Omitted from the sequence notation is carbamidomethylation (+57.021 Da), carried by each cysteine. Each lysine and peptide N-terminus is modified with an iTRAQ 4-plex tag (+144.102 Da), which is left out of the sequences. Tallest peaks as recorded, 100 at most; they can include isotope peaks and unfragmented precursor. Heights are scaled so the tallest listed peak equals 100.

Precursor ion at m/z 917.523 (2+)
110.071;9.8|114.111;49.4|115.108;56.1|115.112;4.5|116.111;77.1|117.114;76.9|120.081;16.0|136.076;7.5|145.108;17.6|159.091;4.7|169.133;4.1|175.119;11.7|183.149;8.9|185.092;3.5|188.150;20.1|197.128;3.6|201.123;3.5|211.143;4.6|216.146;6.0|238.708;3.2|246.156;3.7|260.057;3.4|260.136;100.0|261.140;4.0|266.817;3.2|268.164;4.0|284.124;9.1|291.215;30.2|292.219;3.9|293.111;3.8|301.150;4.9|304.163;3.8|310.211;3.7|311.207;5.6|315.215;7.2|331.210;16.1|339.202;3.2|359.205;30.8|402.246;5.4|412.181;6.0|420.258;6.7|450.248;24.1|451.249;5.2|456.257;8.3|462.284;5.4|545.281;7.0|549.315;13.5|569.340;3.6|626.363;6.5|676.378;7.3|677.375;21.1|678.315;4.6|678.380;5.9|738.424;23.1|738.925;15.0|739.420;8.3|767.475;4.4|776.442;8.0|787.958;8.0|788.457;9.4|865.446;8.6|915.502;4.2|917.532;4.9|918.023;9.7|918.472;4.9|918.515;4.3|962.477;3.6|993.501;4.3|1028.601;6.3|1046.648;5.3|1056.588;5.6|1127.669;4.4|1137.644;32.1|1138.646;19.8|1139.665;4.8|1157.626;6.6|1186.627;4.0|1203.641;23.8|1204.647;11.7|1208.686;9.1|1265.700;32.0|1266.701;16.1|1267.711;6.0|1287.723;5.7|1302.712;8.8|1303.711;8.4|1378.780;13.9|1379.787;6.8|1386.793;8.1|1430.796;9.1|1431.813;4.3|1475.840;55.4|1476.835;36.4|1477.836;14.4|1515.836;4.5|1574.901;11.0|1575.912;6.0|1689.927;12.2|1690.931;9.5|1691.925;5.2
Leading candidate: DVPLGAPLCIIVEK plus a sodium ion in place of a proton (+21.982 Da), site not determined
Confidence in the match: highly likely, 90%
Source protein: Dihydrolipoyllysine-residue acetyltransferase component of pyruvate dehydrogenase complex, mitochondrial (Dlat, Q8BMF4); Protein positions: 282-295
Fragment matches:
114.111 → tag reporter
115.108 → tag reporter
115.112 → tag reporter
116.111 → tag reporter
117.114 → tag reporter
145.108 → tag ion
169.133 → internal-VP-CO
183.149 → internal-PL-CO
197.128 → internal-VP
211.143 → internal-PL
260.136 → b1
261.140 → b1 isotope
268.164 → internal-PLG
291.215 → y1
292.219 → y1 isotope
310.211 → internal-VPL
331.210 → a2
339.202 → internal-PLGA
359.205 → b2
456.257 → b3
569.340 → b4
626.363 → b5
738.424 → y12++
738.925 → y12++ isotope
739.420 → y12++ 2nd isotope
767.475 → y5
776.442 → b7-H2O
787.958 → y13++
788.457 → y13++ isotope
1137.644 → y8
1138.646 → y8 isotope
1208.686 → y9
1265.700 → y10
1266.701 → y10 isotope
1267.711 → y10 2nd isotope
1378.780 → y11
1379.787 → y11 isotope
1475.840 → y12
1476.835 → y12 isotope
1477.836 → y12 2nd isotope
1574.901 → y13
1575.912 → y13 isotope

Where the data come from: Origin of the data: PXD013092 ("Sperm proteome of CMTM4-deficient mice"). Sample origin: Mus musculus. Experimental condition: material: sperm; itraq mix: Cmtm4 knockout and wild type. Protein digestion was performed with trypsin. Instrument used: Q Exactive.